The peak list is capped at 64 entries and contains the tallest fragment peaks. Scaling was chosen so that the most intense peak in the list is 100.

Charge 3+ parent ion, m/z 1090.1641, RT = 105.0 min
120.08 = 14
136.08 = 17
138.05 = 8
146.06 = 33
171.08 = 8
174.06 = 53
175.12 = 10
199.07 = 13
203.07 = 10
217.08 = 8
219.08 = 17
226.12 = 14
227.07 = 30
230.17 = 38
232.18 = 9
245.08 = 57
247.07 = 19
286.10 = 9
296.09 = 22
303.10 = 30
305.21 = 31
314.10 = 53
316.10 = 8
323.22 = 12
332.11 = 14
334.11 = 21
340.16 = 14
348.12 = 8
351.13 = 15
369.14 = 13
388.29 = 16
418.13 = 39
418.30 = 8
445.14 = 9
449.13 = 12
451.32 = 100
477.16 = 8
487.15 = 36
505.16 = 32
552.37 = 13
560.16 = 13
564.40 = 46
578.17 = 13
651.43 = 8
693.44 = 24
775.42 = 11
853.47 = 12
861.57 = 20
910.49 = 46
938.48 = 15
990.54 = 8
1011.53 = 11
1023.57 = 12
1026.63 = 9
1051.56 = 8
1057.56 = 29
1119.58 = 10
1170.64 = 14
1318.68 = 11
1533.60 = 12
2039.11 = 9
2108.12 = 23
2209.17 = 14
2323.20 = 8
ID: [+42.0106]-MEDSMDM[+15.9949]NMSPLRPQNYLFGC[+57.0215]ELK[+304.2071] 0.55; or [+42.0106]-MEDSMDMNM[+15.9949]SPLRPQNYLFGC[+57.0215]ELK[+304.2071] 0.30; or [+42.0106]-MEDSM[+15.9949]DMNMSPLRPQNYLFGC[+57.0215]ELK[+304.2071] 0.10
The doubt is over which residue is modified.
Source protein: Nucleophosmin (Npm1, Q5BL09); Residues: 1-24
Marked peaks (first sequence): 120.08 (immonium F), 136.08 (immonium Y), 146.06 (a1), 174.06 (b1), 203.07 (int(DS)), 217.08 (int(ED-CO)), 219.08 (int(SM)), 226.12 (int(PQ)), 227.07 (int(ED-H2O)), 245.08 (int(ED)), 247.07 (int(MD)), 303.10 (b2), 305.21 (intact tag), 314.10 (int(EDS-H2O)), 316.10 (int(DSM-H2O)), 332.11 (int(EDS)), 334.11 (int(DSM)), 340.16 (int(PQN)), 418.13 (b3), 449.13 (int(DSMD)), 451.32 (y1), 477.16 (a4), 487.15 (b4-H2O), 505.16 (b4), 564.40 (y2), 693.44 (y3), 853.47 (y4), 910.49 (y5), 1011.53 (y14-NH3^2), 1057.56 (y6), 1170.64 (y7), 2039.11 (y14), 2108.12 (y15-H2O)

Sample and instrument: Organism(s): Mus musculus. Experimental condition: material: chondrocytes; extract: total protein (unenriched); fraction: 01. Protease: trypsin. Acquisition was done on Orbitrap Fusion Lumos.